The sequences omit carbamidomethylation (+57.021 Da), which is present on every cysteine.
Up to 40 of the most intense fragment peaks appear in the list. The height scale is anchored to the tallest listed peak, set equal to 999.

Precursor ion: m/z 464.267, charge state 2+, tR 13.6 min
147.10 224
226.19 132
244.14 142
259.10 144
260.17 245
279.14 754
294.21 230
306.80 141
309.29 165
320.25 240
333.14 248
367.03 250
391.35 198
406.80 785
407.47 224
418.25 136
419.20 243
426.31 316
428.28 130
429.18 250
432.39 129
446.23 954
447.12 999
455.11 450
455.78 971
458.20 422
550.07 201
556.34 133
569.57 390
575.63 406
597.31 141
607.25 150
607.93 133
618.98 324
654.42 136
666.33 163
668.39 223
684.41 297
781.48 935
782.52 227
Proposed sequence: DKKGPAAIQ
Posterior probability: 99%
Formula: C40H70N12O13
Calculated mass: 926.5185 Da
Backbone bonds with an ion: 7 of 8
Protein match: Keratin, type I cytoskeletal 9 (KRT9, P35527)
Organism: Homo sapiens
Neutral mass: 926.519 Da
Termini: one end was not made by the enzyme
Order not fixed by the main ion series: P5-A6
Fragment matches:
147.10 → y1
226.19 → b2-H2O
244.14 → b2
260.17 → y2
391.35 → b8^2
406.80 → y8^2
429.18 → b4
455.11 → p-H2O^2
556.34 → y6
597.31 → b6
668.39 → b7
684.41 → y7
781.48 → b8
782.52 → b8 13C

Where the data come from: Taxonomy: Homo sapiens. Sample conditions: method: Orbitrap Fusion Lumos, chymotrypsin digest, CID. Proteins were proteolysed with chymotrypsin. The fragments were produced by CID. MS2 resolution: low (0.5 m/z tolerance).